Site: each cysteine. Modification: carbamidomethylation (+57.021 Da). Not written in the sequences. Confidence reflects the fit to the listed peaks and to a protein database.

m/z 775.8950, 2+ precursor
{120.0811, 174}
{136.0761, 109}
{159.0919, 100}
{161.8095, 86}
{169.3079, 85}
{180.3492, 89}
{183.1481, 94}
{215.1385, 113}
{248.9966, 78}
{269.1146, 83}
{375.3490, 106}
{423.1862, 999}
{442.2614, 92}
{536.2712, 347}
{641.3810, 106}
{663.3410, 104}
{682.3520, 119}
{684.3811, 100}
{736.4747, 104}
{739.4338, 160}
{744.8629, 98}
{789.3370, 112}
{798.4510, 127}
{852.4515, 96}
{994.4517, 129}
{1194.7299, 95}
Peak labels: 136.0761 immonium Y; 269.1146 y2; 423.1862 y4; 536.2712 y5; 789.3370 b6
Peptide call: YGEYYLLLLPGSY
Probability: 0.85
Alternative assignments: none
Calculated mass: 1549.7704 Da
Precursor error: +3.2 ppm
Share of listed intensity explained: 42%
Bond coverage: 4 of 12
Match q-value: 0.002
From protein: Carboxypeptidase M (CPM, P14384)
Protein positions: 348-360
Taxon: Homo sapiens
Neutral mass: 1549.775 Da
Termini: one end was not made by the enzyme
Residues whose order the peaks leave open: Y1-L6, P10-G11, S12-Y13

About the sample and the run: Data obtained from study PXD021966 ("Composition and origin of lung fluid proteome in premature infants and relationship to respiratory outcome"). The sample comes from Homo sapiens. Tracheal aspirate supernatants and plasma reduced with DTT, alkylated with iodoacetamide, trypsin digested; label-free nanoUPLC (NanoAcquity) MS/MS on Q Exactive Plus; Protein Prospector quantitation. Sample conditions: material: tracheal aspirate; clinical group: intubated premature infant with lung injury. Enzyme: trypsin. Which fragmentation method? HCD.